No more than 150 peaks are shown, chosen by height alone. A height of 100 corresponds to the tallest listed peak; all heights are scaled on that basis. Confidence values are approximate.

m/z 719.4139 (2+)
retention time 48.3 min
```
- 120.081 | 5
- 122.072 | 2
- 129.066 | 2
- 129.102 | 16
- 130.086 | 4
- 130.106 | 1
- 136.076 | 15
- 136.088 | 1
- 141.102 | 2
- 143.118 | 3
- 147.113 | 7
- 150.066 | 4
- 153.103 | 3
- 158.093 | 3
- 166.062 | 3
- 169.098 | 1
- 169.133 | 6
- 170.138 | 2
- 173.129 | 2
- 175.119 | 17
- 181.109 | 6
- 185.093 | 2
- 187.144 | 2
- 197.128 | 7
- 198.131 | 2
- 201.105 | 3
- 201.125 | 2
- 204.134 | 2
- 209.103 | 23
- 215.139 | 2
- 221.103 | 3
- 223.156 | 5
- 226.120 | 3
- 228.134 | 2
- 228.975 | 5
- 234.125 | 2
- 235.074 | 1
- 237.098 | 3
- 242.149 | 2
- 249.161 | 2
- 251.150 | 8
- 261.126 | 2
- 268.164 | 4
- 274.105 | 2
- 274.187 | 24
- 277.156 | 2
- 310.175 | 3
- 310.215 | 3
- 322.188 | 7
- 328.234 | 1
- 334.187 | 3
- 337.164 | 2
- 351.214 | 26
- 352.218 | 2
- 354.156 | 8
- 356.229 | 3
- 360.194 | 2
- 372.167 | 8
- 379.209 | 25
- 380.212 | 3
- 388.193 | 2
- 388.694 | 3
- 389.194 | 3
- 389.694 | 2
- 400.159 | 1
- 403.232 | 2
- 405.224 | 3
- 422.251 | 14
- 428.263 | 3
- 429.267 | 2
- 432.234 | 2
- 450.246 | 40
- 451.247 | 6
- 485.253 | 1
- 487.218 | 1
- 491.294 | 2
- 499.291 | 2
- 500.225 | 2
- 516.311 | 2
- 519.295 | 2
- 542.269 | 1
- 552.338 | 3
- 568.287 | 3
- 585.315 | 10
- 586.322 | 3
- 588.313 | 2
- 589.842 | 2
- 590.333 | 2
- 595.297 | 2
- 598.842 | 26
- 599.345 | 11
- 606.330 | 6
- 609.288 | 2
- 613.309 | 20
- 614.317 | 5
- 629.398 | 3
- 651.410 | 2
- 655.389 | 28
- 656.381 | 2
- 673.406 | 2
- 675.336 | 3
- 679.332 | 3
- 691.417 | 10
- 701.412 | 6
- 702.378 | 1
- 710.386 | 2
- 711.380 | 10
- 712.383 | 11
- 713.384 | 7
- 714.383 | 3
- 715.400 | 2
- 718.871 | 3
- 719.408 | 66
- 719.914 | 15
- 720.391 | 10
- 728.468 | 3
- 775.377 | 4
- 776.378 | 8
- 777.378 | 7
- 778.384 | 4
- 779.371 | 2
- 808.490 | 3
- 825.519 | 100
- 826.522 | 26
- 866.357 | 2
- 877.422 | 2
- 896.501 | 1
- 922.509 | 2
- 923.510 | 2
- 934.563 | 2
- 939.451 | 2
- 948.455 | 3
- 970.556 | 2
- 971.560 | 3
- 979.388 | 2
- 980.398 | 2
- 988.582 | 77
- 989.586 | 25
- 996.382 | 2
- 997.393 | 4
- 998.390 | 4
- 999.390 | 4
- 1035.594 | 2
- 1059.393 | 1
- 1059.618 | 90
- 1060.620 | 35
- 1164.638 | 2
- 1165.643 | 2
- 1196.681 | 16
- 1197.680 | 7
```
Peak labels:
175.12,y(1) +R
274.19,y(2) +V
403.23,y(3) +E
516.31,y(4) +L
629.40,y(5) +L
728.47,y(6) +V
825.52,y(7) +P
988.58,y(8) +Y
1059.62,y(9) +A
1196.68,y(10) +H
598.84,y(10)^2
655.39,y(11)^2 +L
129.07,b(2) +GA
242.15,b(3) +L
379.21,b(4) +H
450.25,b(5) +A
613.31,b(6) +Y
405.22,b(8)^2 +PV
922.51,b(9) +L
1035.59,b(10) +L
1164.64,b(11) +E
158.09,y(1)-NH3
499.29,y(4)-NH3
808.49,y(7)-NH3
971.56,y(8)-NH3
589.84,y(10)-H2O^2
590.33,y(10)-NH3^2
432.23,b(5)-H2O
595.30,b(6)-H2O
351.21,a(4)
422.25,a(5)
585.32,a(6)
169.13,int(PV-CO)
181.11,int(HA-CO)
197.13,int(PV)
209.10,int(HA)
223.16,int(LH-CO)
251.15,int(LH)
261.13,int(YP)
310.22,int(PVL)
322.19,int(ALH)
360.19,int(YPV)
372.17,int(HAY)
485.25,int(LHAY)
552.34,int(PVLLE)
651.41,int(PVLLEV)
136.08,imm Y
170.14,int(PV-CO) isotope
198.13,int(PV) isotope
352.22,a(4) isotope
380.21,b(4) isotope
451.25,b(5) isotope
586.32,a(6) isotope
599.35,y(10)^2 isotope
614.32,b(6) isotope
826.52,y(7) isotope
923.51,b(9) isotope
989.59,y(8) isotope
1060.62,y(9) isotope
1165.64,b(11) isotope
1197.68,y(10) isotope
Putative peptide: GALHAYPVLLEVR
Estimated confidence: almost certain
PTMs: none; Elemental formula: C67H108N18O17; Calculated mass: 1436.8140 Da; Cleavages seen: 11 of 12; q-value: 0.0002; Measured neutral mass: 1436.813 Da; Residues the ladder does not order: G1-A2

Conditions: The sample: organism: Metallosphaera javensis and Candidatus Micrarchaeota ARM-1; material: whole cells; treatment: co-culture with symbiont ARM-1. Digested with trypsin. MS instrument: Orbitrap Exploris 480 | fragmentation: HCD.